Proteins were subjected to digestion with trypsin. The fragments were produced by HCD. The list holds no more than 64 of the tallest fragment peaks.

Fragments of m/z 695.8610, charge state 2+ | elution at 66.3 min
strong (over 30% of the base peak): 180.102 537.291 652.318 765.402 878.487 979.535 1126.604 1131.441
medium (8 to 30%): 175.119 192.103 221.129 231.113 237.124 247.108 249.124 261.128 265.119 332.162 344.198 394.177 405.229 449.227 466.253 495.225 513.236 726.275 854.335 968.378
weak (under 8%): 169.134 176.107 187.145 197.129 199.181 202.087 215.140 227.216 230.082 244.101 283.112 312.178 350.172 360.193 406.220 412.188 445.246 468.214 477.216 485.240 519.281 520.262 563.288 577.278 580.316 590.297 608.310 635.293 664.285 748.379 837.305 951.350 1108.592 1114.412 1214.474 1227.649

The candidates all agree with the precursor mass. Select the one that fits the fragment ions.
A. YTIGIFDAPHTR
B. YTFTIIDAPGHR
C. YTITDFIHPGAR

YTFTIIDAPGHR, candidate B. b and y ions matched: 4 for A, 13 for B and 5 for C.

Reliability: very high
Fragment matches: y1 = 175.12 | int. TI-28 = 187.15 | int. TI-18 = 197.13 | int. TI = 215.14 | int. TF-28 = 221.13 | int. TF-18 = 231.11 | a2 = 237.12 | b2-18 = 247.11 | int. TF = 249.12 | b2 = 265.12 | y2 = 312.18 | int. TFT-18 = 332.16 | int. TFT = 350.17 | b3-18 = 394.18 | b3 = 412.19 | y4-17 = 449.23 | y4 = 466.25 | a4 = 485.24 | b4-18 = 495.23 | b4 = 513.24 | y5-17 = 520.26 | y5 = 537.29 | b5-18 = 608.31 | y6-17 = 635.29 | y6 = 652.32 | y7-17 = 748.38 | y7 = 765.40 | y8 = 878.49 | y9 = 979.54 | y10-18 = 1108.59 | y10 = 1126.60 | y11 = 1227.65